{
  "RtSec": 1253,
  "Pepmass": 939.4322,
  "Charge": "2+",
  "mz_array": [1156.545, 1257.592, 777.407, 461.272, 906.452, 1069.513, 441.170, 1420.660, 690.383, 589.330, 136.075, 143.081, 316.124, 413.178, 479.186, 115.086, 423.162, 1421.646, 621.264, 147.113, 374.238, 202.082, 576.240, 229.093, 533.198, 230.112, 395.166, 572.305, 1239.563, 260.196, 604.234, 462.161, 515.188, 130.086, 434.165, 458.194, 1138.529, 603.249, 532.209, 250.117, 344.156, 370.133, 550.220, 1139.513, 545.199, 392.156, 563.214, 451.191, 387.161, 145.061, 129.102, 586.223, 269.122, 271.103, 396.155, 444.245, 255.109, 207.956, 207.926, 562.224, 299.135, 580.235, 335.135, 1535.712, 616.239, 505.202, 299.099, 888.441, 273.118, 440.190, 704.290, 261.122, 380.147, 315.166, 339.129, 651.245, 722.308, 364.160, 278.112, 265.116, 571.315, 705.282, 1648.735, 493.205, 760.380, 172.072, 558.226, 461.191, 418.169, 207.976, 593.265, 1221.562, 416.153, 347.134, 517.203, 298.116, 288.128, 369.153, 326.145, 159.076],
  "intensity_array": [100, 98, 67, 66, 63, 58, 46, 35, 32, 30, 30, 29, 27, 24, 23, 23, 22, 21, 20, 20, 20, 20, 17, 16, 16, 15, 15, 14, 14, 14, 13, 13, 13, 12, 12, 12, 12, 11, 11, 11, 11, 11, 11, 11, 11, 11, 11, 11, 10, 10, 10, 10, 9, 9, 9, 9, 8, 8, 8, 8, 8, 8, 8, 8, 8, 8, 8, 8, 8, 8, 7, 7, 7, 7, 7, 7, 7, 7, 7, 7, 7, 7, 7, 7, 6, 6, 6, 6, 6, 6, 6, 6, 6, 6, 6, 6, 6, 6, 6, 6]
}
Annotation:
mz,ion
147.113,y1 +K
260.196,y2 +L
374.238,y3 +N
461.272,y4 +S
589.330,y5 +Q
690.383,y6 +T
777.407,y7 +S
906.452,y8 +E
1069.513,y9 +Y
1156.545,y10 +S
1257.592,y11 +T
1420.660,y12 +Y
1648.735,y15 +GGN
143.081,b2 +AA
230.112,b3 +S
344.156,b5 +GG
458.194,b6 +N
621.264,b7 +Y
722.308,b8 +T
129.102,y1-H2O
130.086,y1-NH3
444.245,y4-NH3
571.315,y5-H2O
572.305,y5-NH3
760.380,y7-NH3
888.441,y8-H2O
1138.529,y10-H2O
1139.513,y10-NH3
269.122,b4-H2O
326.145,b5-H2O
440.190,b6-H2O
441.170,b6-NH3
603.249,b7-H2O
604.234,b7-NH3
704.290,b8-H2O
705.282,b8-NH3
115.086,a2
593.265,a7
145.061,int SG
159.076,int AS
172.072,int GN
202.082,int SN
229.093,int GGN
250.117,int NY-CO
265.116,int YT
273.118,int ASGG
278.112,int NY
315.166,int SNL
316.124,int SGGN
335.135,int GNY
380.147,int SYE
392.156,int GGNY
136.075,immonium Y
Top candidate: AASGGNYTSYESTQSNLK (99%)
PTMs: none
Calculated monoisotopic mass: 1876.8439 Da
Mass error: +3.2 ppm
Explained intensity: 70%
Bond coverage: 15 of 17
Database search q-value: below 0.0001
Observed mass: 1876.850 Da

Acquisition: The sample was digested using trypsin. Instrument and fragmentation method: Q Exactive, HCD.